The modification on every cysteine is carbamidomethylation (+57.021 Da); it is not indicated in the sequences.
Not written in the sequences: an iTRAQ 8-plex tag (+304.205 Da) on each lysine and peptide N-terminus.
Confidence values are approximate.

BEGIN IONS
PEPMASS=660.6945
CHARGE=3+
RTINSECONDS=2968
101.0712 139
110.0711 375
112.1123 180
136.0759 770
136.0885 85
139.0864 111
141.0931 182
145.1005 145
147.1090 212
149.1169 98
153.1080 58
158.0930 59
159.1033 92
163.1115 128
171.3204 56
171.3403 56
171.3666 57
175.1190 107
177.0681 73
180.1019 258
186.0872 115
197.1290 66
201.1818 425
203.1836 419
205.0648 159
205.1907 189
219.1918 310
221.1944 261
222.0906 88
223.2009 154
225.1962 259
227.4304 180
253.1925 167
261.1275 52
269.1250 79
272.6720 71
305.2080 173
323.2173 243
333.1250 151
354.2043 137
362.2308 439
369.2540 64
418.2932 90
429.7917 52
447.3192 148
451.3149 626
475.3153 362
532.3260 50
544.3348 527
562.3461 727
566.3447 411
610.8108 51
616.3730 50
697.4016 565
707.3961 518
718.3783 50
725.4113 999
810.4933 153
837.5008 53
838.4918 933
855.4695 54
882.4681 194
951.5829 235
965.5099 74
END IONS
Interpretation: GISYLLM(ox)GQMDK 95%
Mods: oxidation on M7 | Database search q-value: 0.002 | Taxon: Capra hircus | Order not fixed by the main ion series: G8-M10
Fragment matches: y1 (451.31), y2 (566.34), y5 (882.47), b1 (362.23), b2 (475.32), b3 (562.35), b4 (725.41), b5 (838.49), b6 (951.58), b3-H2O (544.33), b4-H2O (707.40), a2 (447.32), a5 (810.49), int GQ-CO (158.09), int M(ox)G-CO (177.07), int GQ (186.09), int M(ox)G (205.06), int LM(ox) (261.13), imm. Q (101.07), imm. Y (136.08), cleaved tag (305.21)

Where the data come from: Sample species: Capra hircus. Recorded for this sample: strain: Anhui white goat; material: ovary; itraq mix: prepubertal and pubertal ovaries. Enzyme: trypsin. The instrument in this experiment was Q Exactive HF.